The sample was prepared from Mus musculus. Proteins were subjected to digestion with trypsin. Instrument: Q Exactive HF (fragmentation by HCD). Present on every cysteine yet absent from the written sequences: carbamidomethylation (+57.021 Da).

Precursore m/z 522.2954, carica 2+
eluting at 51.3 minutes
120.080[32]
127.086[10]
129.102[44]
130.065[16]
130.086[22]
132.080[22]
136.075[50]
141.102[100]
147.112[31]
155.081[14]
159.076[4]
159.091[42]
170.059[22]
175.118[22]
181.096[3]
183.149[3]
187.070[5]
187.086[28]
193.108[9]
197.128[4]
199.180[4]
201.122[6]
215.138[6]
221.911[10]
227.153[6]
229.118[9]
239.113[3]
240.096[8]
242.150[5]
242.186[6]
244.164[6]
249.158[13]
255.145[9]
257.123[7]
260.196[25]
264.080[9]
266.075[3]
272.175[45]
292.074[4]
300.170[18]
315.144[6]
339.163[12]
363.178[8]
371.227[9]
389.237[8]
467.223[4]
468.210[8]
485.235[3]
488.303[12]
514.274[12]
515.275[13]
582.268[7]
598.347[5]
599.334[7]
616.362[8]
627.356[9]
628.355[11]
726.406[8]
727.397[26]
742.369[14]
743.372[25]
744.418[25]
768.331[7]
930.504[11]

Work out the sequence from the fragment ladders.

The precursor ion (m/z 522.2954, charge 2+) has a neutral mass of 1042.576 Da.

y ladder (C-terminus first), start = water + proton (19.018):
y1 147.112: +128.094 = K
y2 260.196: +113.084 = L/I
y3 389.237: +129.041 = E
y4 488.303: +99.066 = V
y5 616.362: +128.059 = Q
y6 744.418: +128.056 = Q
y7 930.504: +186.086 = W
Remainder from the last y ion to MH+: 113.08 = L/I

matched_peptide = LWQQVELK; calculated_mass = 1042.581 Da. Telling L from I takes more than these masses.

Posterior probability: 0.99
Explained peaks:
129.102 y1-H2O+
130.086 y1-NH3+
147.112 y1+
159.091 immonium W
242.186 y2-H2O+
260.196 y2+
272.175 a2+
300.170 b2+
371.227 y3-H2O+
389.237 y3+
485.235 int. QQVE
488.303 y4+
598.347 y5-H2O+
599.334 y5-NH3+
616.362 y5+
726.406 y6-H2O+
727.397 y6-NH3+
744.418 y6+
930.504 y7+